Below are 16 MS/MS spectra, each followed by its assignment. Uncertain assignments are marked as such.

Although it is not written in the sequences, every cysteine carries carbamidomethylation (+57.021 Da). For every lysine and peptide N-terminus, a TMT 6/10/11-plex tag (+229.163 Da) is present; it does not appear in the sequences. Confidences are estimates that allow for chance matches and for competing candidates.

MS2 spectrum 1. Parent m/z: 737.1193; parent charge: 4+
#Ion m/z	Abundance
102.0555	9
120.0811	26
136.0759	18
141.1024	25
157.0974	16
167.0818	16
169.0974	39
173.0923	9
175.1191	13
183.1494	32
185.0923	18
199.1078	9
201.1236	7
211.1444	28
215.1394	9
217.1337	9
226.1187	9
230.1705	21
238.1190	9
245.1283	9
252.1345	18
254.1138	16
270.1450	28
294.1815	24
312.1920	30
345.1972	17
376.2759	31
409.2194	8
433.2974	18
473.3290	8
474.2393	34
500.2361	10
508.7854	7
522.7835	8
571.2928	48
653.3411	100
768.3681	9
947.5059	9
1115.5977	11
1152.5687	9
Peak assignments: no assignments
Plausible peptides: unassigned
Observed mass: 2944.448 Da

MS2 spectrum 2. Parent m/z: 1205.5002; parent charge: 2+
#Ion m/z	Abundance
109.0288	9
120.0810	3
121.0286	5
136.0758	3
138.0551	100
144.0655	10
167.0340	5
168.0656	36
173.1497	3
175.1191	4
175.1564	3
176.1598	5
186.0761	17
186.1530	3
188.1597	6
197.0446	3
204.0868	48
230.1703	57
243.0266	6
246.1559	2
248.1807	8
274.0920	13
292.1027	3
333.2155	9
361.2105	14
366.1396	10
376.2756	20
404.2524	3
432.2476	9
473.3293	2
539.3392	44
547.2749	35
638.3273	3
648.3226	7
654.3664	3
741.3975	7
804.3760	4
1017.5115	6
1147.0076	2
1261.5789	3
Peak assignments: no assignments
Plausible peptides: none found
Observed mass: 2408.986 Da

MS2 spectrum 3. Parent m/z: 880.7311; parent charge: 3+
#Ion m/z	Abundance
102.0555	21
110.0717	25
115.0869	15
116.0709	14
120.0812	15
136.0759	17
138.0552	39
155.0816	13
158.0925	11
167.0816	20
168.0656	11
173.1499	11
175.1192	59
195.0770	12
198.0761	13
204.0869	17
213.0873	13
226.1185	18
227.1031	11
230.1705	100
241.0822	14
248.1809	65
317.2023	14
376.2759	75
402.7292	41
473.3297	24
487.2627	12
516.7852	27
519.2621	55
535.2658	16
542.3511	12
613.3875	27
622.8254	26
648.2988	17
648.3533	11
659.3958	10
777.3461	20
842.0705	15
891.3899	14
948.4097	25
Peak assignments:
175.1192 y1 +R
535.2658 y5
648.3533 y6 +I
402.7292 y7^2+ +R
516.7852 y9^2+ +LD
622.8254 y11^2+ +PD
317.2023 b1 +S
519.2621 b3 +SD
648.2988 b4 +E
777.3461 b5 +E
891.3899 b6 +N
948.4097 b7 +G
158.0925 y1-17
102.0555 imm E
230.1705 whole tag
Plausible peptides:
1. SSDEENGPPSS[Phospho]PDLDRIAASMR [more likely than not, 75%]
2. SSDEENGPPS[Phospho]SPDLDRIAASMR [less likely, 20%]
Same sequence; the site is what is uncertain.
Observed mass: 2639.171 Da

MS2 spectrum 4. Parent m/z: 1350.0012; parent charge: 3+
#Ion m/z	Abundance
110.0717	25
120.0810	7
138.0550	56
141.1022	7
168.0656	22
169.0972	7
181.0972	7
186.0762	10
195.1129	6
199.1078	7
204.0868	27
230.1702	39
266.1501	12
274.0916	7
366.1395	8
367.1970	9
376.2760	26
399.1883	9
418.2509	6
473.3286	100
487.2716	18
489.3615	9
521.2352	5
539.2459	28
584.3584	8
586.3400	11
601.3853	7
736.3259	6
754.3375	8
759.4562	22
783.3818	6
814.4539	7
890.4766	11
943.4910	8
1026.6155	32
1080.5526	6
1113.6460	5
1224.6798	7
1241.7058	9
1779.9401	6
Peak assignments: no assignments
Plausible peptides: unknown
Observed mass: 4046.982 Da

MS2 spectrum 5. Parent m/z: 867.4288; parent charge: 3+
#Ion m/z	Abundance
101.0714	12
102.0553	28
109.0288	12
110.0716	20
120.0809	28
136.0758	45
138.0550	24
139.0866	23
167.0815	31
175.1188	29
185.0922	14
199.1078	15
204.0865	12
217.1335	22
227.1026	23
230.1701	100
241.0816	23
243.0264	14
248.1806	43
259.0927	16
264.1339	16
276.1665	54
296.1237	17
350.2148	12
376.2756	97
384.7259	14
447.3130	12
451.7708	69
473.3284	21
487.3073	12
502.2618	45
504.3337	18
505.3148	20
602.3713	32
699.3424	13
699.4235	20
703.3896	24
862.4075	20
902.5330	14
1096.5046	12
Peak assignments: no assignments
Plausible peptides: unidentified
Observed mass: 2599.265 Da

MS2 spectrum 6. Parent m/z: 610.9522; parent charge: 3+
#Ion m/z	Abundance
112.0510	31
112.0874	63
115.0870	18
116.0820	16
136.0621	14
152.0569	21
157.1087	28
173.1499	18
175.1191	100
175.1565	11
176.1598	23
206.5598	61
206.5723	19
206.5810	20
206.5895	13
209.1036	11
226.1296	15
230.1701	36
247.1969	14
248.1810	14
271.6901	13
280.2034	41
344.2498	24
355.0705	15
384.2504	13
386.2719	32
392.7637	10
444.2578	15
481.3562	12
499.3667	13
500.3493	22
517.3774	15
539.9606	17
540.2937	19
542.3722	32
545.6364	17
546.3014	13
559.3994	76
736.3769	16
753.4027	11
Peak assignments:
175.1191 y1 +R
386.2719 b1 +R
542.3722 b2 +R
271.6901 b2^2+
157.1087 y1-18
444.2578 y4-98
384.2504 b4-98^2+
112.0874 imm R-17
230.1701 whole tag
Plausible peptides:
1. RRS[Phospho]RS[Phospho]RTSVT[Phospho]R [less likely, 20%]
2. RRS[Phospho]RSRT[Phospho]SVT[Phospho]R [less likely, 20%]
3. RRS[Phospho]RS[Phospho]RTS[Phospho]VTR [less likely, 10%]
4. RRSRS[Phospho]RT[Phospho]SVT[Phospho]R [less likely, 10%]
Same sequence; the site is what is uncertain.
Observed mass: 1829.835 Da

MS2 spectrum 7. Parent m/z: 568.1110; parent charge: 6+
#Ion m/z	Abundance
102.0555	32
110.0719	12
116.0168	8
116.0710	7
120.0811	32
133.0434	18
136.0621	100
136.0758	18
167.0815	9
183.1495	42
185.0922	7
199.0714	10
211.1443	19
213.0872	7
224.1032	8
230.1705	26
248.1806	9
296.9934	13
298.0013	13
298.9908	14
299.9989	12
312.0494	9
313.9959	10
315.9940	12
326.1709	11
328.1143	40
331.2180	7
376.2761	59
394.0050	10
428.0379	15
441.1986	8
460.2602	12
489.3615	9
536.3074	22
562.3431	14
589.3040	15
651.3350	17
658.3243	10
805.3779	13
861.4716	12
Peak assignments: no assignments
Plausible peptides: not identified
Observed mass: 3402.622 Da

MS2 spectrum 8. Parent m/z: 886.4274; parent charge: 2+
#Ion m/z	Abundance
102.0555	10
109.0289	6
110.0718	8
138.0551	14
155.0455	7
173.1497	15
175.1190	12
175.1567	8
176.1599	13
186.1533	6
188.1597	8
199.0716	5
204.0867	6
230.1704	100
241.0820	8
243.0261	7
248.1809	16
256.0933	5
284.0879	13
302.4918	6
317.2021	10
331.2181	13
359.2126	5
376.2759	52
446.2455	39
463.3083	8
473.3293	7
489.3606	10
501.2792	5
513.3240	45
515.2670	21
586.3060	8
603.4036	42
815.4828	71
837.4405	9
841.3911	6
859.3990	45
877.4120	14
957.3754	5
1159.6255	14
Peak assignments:
376.2759 y1 +K
489.3606 y2 +L
603.4036 y3 +N
815.4828 y5 +PD
501.2792 y7^2+ +AD
1159.6255 y9 +AS
331.2181 b1 +T
446.2455 b2 +D
957.3754 b7
515.2670 b3-98
586.3060 b4-98
859.3990 b7-98
837.4405 precursor-98^2+
230.1704 whole tag
Plausible peptides:
1. TDS[Phospho]ASADPDNLK [highly likely, 95%]
Precursor mass error: -2.3 ppm | Observed mass: 1770.840 Da

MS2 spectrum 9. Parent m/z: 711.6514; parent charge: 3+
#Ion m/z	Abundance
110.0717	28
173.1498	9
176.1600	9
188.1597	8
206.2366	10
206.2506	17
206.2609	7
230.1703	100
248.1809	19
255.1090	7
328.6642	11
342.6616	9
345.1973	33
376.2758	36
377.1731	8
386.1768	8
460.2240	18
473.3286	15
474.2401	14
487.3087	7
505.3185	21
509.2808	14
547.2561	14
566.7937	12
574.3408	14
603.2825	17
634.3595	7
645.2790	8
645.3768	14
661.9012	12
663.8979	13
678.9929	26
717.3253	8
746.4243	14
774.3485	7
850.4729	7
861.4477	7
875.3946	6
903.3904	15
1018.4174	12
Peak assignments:
376.2758 y1 +K
505.3185 y2 +E
345.1973 b1 +D
474.2401 b2 +E
603.2825 b3 +E
717.3253 b4 +N
774.3485 b5 +G
903.3904 b6 +E
1018.4174 b7 +D
645.2790 b9^2+ +RD
487.3087 y2-18
574.3408 y3-98
645.3768 y4-98
746.4243 y5-98
861.4477 y6-98
509.2808 y7-98^2+
566.7937 y8-98^2+
875.3946 a6
678.9929 precursor-98^3+
230.1703 whole tag
Plausible peptides:
1. DEENGEDRDTAS[Phospho]EK [almost certain, 99%]
Precursor mass error: +0.5 ppm | Observed mass: 2131.932 Da

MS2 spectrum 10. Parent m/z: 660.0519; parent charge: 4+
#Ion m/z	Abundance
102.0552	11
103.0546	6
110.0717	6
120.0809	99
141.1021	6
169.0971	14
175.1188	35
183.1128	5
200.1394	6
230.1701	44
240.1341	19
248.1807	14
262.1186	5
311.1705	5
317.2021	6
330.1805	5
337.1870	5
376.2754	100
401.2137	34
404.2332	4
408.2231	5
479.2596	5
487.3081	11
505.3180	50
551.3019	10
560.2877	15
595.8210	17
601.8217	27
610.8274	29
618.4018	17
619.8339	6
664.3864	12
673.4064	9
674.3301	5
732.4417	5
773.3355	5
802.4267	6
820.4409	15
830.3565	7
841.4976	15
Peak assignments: no assignments
Plausible peptides: no reliable match
Observed mass: 2636.178 Da

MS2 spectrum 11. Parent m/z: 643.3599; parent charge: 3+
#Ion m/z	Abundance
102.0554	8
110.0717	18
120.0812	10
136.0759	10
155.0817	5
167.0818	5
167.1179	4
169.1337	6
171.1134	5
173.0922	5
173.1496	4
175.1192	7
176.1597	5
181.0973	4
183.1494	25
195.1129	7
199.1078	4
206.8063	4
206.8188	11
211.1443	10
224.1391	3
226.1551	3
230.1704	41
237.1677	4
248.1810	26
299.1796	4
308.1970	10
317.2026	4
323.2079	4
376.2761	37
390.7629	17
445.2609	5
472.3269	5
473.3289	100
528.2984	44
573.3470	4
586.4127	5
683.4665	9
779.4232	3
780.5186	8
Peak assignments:
376.2761 y1 +K
473.3289 y2 +P
237.1677 y2^2+
586.4127 y3 +I
683.4665 y4 +P
780.5186 y5 +P
390.7629 y5^2+
317.2026 b1 +S
445.2609 b2 +Q
528.2984 b3-98
779.4232 b6-98
155.0817 int. PG
167.1179 int. PP-28
171.1134 int. VA
173.0922 int. AT
181.0973 int. TP-18
183.1494 int. PI-28
195.1129 int. PP
199.1078 int. TP
211.1443 int. PI
308.1970 int. PPI
230.1704 whole tag
Plausible peptides:
1. SQT[Phospho]PPGVATPPIPK [highly likely, 90%]
2. SQTPPGVAT[Phospho]PPIPK [less likely, 10%]
Same sequence; the site is what is uncertain.
Precursor mass error: -0.4 ppm | Observed mass: 1927.058 Da

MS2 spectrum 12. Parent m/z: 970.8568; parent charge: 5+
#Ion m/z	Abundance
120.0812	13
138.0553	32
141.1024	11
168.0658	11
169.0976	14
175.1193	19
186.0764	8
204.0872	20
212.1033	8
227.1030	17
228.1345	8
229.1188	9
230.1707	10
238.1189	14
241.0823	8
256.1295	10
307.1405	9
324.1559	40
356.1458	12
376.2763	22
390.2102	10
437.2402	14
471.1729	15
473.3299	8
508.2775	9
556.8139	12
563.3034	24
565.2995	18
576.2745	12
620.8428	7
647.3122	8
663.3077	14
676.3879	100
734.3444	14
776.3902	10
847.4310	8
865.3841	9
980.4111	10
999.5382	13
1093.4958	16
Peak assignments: no assignments
Plausible peptides: unassigned
Observed mass: 4849.248 Da

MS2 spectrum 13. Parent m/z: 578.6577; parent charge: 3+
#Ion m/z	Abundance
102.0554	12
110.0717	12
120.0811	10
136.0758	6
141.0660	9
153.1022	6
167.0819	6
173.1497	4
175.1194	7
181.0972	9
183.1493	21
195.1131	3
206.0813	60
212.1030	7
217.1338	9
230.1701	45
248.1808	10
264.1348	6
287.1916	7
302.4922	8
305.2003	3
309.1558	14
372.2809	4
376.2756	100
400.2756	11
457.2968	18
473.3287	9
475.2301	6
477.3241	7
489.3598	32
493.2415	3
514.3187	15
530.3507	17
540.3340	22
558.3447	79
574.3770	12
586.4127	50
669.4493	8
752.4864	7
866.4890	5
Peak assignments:
376.2756 y1 +K
489.3598 y2 +I
586.4127 y3 +P
287.1916 b1 +G
400.2756 b2 +I
457.2968 b3 +G
558.3447 b4 +T
866.4890 b7 +PPN
669.4493 y4-18
540.3340 b4-18
372.2809 a2
530.3507 a4
195.1131 int. PP
212.1030 int. PN
309.1558 int. PPN
230.1701 whole tag
Plausible peptides:
1. GIGTPPNT[Phospho]TPIK [highly likely, 90%]
2. S[Phospho]KNIS[Phospho]PLK [less likely, 5%]
Precursor mass error: -1.0 ppm | Observed mass: 1732.951 Da

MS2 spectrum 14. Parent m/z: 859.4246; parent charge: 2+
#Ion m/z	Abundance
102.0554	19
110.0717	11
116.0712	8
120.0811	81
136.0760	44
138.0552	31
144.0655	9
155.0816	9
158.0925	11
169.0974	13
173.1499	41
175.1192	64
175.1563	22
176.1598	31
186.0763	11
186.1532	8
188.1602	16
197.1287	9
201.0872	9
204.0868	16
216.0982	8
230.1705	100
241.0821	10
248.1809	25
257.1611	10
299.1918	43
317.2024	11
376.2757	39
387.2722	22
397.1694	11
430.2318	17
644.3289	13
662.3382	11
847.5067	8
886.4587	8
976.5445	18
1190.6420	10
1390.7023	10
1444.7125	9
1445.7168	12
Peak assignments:
175.1192 y1 +R
387.2722 y3 +IV
847.5067 y7
976.5445 y8 +E
1190.6420 y10 +VD
397.1694 b1 +S[Phospho]
158.0925 y1-17
257.1611 y2-17
430.2318 b2-98
644.3289 b4-98
886.4587 b6-98
102.0554 imm E
120.0811 imm F
230.1705 whole tag
Plausible peptides:
1. S[Phospho]MVDELFAEIVR [almost certain, 99%]
Precursor mass error: -0.8 ppm | Observed mass: 1716.835 Da

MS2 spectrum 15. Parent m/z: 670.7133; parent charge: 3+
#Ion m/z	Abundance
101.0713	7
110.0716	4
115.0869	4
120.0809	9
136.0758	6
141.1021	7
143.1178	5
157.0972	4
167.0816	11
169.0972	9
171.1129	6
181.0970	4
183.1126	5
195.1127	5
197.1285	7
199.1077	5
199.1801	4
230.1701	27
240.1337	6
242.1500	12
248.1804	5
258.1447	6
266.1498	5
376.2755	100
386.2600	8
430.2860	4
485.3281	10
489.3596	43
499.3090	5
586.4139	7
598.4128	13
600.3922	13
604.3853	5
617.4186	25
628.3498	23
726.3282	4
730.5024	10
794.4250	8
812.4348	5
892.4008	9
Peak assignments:
376.2755 y1 +K
489.3596 y2 +I
617.4186 y3 +Q
730.5024 y4 +L
430.2860 b2 +TV
726.3282 b4 +S[Phospho]E
600.3922 y3-17
499.3090 b3-98
628.3498 b4-98
812.4348 b6-98
892.4008 b6-18
143.1178 int. GL-28
171.1129 int. GL
240.1337 int. LSG-18
242.1500 int. LQ
258.1447 int. LSG
101.0713 imm Q
230.1701 whole tag
Plausible peptides:
1. TVS[Phospho]EPSLSGLLQIK [highly likely, 95%]
Precursor mass error: -1.7 ppm | Observed mass: 2009.118 Da

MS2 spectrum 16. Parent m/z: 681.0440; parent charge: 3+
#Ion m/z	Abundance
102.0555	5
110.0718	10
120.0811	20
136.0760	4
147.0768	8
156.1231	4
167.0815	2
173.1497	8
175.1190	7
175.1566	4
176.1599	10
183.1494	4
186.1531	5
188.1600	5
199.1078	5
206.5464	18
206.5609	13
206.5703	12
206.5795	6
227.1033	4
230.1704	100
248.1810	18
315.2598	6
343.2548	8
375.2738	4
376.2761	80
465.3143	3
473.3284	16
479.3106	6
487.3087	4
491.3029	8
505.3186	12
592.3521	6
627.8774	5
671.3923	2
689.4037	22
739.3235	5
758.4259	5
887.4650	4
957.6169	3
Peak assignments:
376.2761 y1 +K
491.3029 y2 +D
592.3521 y3 +T
689.4037 y4 +P
343.2548 b1 +I
957.6169 b4 +KQE
479.3106 b4^2+
671.3923 y4-18
758.4259 y5-98
887.4650 y6-98
627.8774 b7-98^2+
315.2598 a1
102.0555 imm E
230.1704 whole tag
Plausible peptides:
1. IKQEVES[Phospho]PTDK [almost certain, 99%]
Precursor mass error: -0.5 ppm | Observed mass: 2040.110 Da

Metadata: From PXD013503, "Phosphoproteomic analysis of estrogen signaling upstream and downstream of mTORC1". The sample is from Homo sapiens. The peptides were measured on Q Exactive.